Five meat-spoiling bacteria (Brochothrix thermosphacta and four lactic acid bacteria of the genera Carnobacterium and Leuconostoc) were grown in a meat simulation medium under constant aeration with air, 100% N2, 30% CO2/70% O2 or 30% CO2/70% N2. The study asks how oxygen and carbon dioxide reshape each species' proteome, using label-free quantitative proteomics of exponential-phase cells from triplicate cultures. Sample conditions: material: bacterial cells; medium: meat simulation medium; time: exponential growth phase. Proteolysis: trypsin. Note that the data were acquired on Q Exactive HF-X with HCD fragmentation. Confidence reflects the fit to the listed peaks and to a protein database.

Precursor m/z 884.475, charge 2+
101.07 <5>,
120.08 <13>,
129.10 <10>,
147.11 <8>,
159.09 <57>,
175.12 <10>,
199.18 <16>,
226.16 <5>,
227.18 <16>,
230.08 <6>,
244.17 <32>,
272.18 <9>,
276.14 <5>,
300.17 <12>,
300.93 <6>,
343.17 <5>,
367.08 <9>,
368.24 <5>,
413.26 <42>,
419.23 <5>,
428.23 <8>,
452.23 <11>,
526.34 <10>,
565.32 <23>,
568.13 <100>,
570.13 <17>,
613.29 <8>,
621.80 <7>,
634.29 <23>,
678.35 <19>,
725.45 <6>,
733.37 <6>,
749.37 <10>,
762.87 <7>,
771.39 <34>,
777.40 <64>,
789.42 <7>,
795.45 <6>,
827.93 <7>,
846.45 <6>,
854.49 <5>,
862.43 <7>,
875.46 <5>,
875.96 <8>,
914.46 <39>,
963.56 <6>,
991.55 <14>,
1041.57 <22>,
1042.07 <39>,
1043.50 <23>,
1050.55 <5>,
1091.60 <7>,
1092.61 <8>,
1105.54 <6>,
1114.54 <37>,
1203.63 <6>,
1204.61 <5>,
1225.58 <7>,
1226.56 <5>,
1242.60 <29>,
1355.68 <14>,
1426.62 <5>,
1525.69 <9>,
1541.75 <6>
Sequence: LLWLQAEHPDIYNR
ID confidence: tentative, 50%
Other candidates: ILWLQAEHPDIYNR, tentative, 50%
Leucine and isoleucine cannot be told apart here.
Marked peaks under the best match: imm(Q) = 101.07; imm(W) = 159.09; y1 = 175.12; a2 = 199.18; b2 = 227.18; internal LW-CO = 272.18; internal LW = 300.17; b3 = 413.26; internal WLQ = 428.23; y3 = 452.23; b4 = 526.34; y4 = 565.32; y10-NH3(2+) = 613.29; y10(2+) = 621.80; y11(2+) = 678.35; b6 = 725.45; y12-NH3(2+) = 762.87; y12(2+) = 771.39; y6 = 777.40; y13(2+) = 827.93; b7 = 854.49; parent-H2O(2+) = 875.46; parent-NH3(2+) = 875.96; y7 = 914.46; a8 = 963.56; b8 = 991.55; y8 = 1043.50; y9 = 1114.54; b10 = 1203.63; y10-NH3 = 1225.58; y10 = 1242.60; y11 = 1355.68
Another precursor seems to contribute: GTFQMVFDHYEAVPK, charge 2, m/z 884.93; its peaks: y1 = 147.11; y2 = 244.17; y9 = 1105.54; y10 = 1204.61; b12 = 1426.62; b13 = 1525.69